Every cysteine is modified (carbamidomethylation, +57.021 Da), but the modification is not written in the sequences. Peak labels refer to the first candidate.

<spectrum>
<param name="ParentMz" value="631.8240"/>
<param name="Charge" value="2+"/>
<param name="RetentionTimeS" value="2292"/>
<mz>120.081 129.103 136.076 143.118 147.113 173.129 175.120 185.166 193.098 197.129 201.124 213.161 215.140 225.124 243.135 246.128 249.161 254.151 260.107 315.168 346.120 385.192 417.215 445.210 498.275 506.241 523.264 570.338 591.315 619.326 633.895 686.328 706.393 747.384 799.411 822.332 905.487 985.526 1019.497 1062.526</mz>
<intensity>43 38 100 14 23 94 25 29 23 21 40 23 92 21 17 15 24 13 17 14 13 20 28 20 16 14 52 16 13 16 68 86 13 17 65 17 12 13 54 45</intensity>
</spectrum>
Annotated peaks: 175.12: y1 +R; 506.24: y4 +AME; 619.33: y5 +L; 747.38: y6 +Q; 1062.53: y9 +SDL; 201.12: b2 +TV; 173.13: a2
Sequences that fit:
* TVSDLQLAMER 99%
Modified residues: none | Theoretical neutral mass: 1261.6336 Da | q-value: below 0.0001 | Observed mass: 1261.633 Da

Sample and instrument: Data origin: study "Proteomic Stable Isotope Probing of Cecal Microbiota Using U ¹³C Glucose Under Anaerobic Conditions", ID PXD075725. Proteomic stable isotope probing was used to identify active members of mouse cecal microbiota that assimilate carbon from glucose. Cecal microbiota were incubated anaerobically in deoxygenated M9 medium with 100% U-13C glucose, and proteins were analysed by metaproteomics to measure 13C incorporation. Conditions of this sample: organism: mouse cecal microbiota; treatment: 100% U-13C glucose labelling; medium: deoxygenated M9 medium with 0.3 g/L sodium thioglycolate; setting: anaerobic incubation. The proteins were cleaved with trypsin. How were the spectra acquired? On Orbitrap Fusion Lumos, using HCD.